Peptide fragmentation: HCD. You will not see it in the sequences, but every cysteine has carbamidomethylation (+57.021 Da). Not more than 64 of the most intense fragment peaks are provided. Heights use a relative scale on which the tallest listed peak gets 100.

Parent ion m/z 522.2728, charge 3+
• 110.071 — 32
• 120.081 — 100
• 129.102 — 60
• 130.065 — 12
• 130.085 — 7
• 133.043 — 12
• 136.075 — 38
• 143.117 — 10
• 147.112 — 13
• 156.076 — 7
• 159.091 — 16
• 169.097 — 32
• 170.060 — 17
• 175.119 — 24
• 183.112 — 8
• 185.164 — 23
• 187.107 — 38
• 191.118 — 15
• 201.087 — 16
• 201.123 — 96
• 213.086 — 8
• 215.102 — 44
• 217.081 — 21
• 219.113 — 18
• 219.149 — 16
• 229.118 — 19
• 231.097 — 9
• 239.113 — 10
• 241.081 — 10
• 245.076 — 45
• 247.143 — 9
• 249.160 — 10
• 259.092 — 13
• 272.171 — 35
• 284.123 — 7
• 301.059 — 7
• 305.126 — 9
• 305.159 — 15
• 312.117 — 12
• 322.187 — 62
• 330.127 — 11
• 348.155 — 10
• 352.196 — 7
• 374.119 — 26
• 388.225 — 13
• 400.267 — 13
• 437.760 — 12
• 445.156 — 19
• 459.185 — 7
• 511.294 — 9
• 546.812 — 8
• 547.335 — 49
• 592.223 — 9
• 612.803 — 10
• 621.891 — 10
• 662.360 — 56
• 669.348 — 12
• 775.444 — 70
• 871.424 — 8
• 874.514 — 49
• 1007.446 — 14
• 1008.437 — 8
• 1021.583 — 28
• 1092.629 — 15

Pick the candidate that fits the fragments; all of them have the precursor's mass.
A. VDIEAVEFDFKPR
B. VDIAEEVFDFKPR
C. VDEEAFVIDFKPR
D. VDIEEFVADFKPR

C, namely VDEEAFVIDFKPR. Matched b and y ion counts: 6 for A, 6 for B, 13 for C and 6 for D.

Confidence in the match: 99%
Fragment assignments: Imm-F (120.081), y1 (175.119), a2 (187.107), b2 (215.102), y2 (272.171), int. EEA-18 (312.117), int. EEA (330.127), int. EAF (348.155), int. DEE (374.119), y6(2+) (388.225), y3 (400.267), y7(2+) (437.760), int. DEEA (445.156), y8(2+) (511.294), y9(2+) (546.812), y4 (547.335), y5 (662.360), y6 (775.444), y7 (874.514), y8 (1021.583)